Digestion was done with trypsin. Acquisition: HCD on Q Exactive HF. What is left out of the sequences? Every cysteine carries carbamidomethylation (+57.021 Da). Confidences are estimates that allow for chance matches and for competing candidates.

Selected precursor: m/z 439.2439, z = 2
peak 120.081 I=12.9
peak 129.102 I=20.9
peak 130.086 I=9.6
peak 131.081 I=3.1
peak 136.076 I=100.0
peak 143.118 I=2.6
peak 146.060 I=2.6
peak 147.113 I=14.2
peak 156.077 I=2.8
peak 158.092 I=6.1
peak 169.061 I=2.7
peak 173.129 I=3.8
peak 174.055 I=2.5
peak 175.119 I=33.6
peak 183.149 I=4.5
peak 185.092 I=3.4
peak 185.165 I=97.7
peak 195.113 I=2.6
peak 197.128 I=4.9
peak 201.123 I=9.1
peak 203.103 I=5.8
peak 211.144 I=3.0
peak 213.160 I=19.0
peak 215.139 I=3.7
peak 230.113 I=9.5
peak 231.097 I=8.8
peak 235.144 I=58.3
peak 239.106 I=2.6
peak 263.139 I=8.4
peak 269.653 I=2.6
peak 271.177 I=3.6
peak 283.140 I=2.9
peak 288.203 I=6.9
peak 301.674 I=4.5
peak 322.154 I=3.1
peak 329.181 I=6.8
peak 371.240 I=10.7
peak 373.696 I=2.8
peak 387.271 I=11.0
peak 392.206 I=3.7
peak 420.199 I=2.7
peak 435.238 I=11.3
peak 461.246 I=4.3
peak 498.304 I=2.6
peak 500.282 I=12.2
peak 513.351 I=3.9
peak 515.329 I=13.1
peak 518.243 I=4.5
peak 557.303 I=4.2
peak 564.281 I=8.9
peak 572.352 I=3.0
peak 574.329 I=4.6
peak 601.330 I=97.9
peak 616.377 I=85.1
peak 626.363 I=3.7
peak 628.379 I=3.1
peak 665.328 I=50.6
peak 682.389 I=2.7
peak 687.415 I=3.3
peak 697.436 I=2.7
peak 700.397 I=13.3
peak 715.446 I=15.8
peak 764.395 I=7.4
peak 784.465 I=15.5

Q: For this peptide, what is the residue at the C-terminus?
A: Arginine, symbol R.

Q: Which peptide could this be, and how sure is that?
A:
1. LVTELM[Oxidation]R	highly likely, 95%

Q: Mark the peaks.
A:
m/z 158.092: y1-NH3
m/z 175.119: y1
m/z 185.165: a2
m/z 213.160: b2
m/z 322.154: y2
m/z 371.240: y3-CH4SO
m/z 373.696: y6-H2O++
m/z 435.238: y3
m/z 500.282: y4-CH4SO
m/z 564.281: y4
m/z 601.330: y5-CH4SO
m/z 665.328: y5
m/z 700.397: y6-CH4SO
m/z 764.395: y6